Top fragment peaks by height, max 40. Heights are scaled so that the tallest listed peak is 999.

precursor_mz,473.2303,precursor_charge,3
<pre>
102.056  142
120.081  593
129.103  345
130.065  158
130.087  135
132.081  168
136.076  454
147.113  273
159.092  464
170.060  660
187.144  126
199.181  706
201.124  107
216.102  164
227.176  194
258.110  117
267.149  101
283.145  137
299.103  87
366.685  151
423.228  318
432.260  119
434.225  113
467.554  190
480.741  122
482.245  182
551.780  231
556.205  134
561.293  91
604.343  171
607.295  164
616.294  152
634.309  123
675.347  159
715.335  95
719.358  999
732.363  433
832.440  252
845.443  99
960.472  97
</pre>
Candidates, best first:
  WEAADLGNEERK [99%]
Modifications: none | Chemical formula: C60H92N18O22 | Theoretical neutral mass: 1416.6634 Da | Explained intensity: 41% | Backbone bonds with an ion: 9 of 11 | Species: Homo sapiens | Precursor neutral mass: 1416.669 Da | Order not fixed by the main ion series: E10-R11
Explained peaks:
<pre>
102.056  142 (Imm-E)
120.081  593 (?)
129.103  345 (y1-H2O)
130.065  158 (?)
130.087  135 (y1-NH3)
132.081  168 (?)
136.076  454 (?)
147.113  273 (y1)
159.092  464 (Imm-W)
170.060  660 (?)
187.144  126 (?)
199.181  706 (?)
201.124  107 (?)
216.102  164 (?)
227.176  194 (?)
258.110  117 (internal AAD)
267.149  101 (?)
283.145  137 (?)
299.103  87 (?)
366.685  151 (y6^2)
423.228  318 (y7^2)
432.260  119 (y3)
434.225  113 (?)
467.554  190 (precursor-NH3^3)
480.741  122 (y8^2)
482.245  182 (?)
551.780  231 (y10^2)
556.205  134 (?)
561.293  91 (y4)
604.343  171 (?)
607.295  164 (y11-H2O^2)
616.294  152 (y11^2)
634.309  123 (?)
675.347  159 (y5)
715.335  95 (y6-NH3)
719.358  999 (?)
732.363  433 (y6)
832.440  252 (?)
845.443  99 (y7)
960.472  97 (y8)
</pre>

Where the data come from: The sample was sourced from Homo sapiens. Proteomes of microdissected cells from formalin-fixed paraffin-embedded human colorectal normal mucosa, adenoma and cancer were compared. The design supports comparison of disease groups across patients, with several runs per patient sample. Experimental condition: material: colorectal tissue, microdissected cells (FFPE); clinical group: adenoma. Note that fragmentation was by HCD.